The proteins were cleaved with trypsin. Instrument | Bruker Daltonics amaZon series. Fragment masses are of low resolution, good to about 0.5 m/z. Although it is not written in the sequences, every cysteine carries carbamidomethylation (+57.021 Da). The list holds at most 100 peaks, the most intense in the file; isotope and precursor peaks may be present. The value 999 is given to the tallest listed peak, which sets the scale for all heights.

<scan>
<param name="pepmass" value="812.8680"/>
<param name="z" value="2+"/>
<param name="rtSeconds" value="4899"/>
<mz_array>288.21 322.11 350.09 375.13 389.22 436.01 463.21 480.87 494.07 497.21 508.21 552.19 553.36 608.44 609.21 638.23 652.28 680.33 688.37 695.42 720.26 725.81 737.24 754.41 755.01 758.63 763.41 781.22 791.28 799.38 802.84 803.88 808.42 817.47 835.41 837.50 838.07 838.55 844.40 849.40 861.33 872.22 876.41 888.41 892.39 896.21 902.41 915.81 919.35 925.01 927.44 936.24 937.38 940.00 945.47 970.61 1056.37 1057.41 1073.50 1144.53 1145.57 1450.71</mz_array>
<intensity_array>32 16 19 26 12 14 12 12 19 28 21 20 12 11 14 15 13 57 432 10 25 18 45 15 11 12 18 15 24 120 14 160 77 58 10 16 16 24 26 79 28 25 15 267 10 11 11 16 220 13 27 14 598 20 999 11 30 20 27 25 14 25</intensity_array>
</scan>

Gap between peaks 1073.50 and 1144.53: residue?
Gap of 71.03 observed, consistent with residue mass 71.04 for alanine (A).

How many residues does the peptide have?
14 amino acid residues.

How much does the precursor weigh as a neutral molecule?
It comes to 1623.721 Da, via (m/z − 1.00728) × 2.

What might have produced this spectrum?
YWMAQGAEPTDTVR (confident, 99%)

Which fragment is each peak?
ion	m/z
y3	375.13
y6	688.37
y7	817.47
y8	888.41
y9	945.47
y10	1073.50
y11	1144.53
b5	680.33
b6	737.24
b7	808.42
b8	937.38
b13	1450.71
y7-H2O	799.38
y9-H2O	927.44
b6-NH3	720.26
b7-NH3	791.28
b8-H2O	919.35
p-H2O²⁺	803.88
y11+i	1145.57